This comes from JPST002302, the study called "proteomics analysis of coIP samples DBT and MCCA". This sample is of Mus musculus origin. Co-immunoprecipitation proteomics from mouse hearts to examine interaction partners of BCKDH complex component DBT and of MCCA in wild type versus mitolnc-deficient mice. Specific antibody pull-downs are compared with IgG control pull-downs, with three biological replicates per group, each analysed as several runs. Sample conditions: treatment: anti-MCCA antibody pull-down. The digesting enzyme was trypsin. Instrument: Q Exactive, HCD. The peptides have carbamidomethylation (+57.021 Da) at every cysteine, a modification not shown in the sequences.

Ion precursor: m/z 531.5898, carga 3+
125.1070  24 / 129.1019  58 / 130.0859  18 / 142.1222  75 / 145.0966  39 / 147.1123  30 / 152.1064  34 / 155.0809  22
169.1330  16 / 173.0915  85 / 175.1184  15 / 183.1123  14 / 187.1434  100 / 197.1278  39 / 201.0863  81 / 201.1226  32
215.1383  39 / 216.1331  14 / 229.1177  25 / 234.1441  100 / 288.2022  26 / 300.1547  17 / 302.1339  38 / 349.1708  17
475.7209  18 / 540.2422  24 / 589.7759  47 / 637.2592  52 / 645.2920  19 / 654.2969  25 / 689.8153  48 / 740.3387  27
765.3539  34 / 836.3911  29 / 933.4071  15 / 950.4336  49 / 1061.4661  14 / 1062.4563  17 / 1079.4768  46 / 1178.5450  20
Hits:
1. LTAEVENAKCQN(deam)SK - 98%
PTMs: deamidation on N12; Chemical formula: C64H109N19O26S; Calculated monoisotopic mass: 1591.7512 Da; Precursor error: -2.3 ppm; Share of listed intensity explained: 86%; Measured neutral mass: 1591.748 Da
Peak identities: 187.1434: a2+, 234.1441: y2+, 173.0915: int. TA, 201.0863: int. AE, 129.1019: y1-H2O+, 637.2592: y5+, 950.4336: y8+, 689.8153: y12++, 589.7759: y10++, 1079.4768: y9+, 197.1278: b2-H2O+, 145.0966: int. TA-CO, 215.1383: b2+, 302.1339: int. TAE, 765.3539: y6+, 201.1226: int. EV-CO, 147.1123: y1+, 836.3911: y7+, 740.3387: y13++, 229.1177: int. EV, 654.2969: y11++, 540.2422: y9++, 155.0809: int. TA-H2O, 1178.5450: y10+, 645.2920: y11-H2O++, 475.7209: y8++, 130.0859: y1-NH3+, 349.1708: y3+, 300.1547: int. AEV, 1062.4563: y9-NH3+, 933.4071: y8-NH3+, 216.1331: y2-H2O+, 1061.4661: y9-H2O+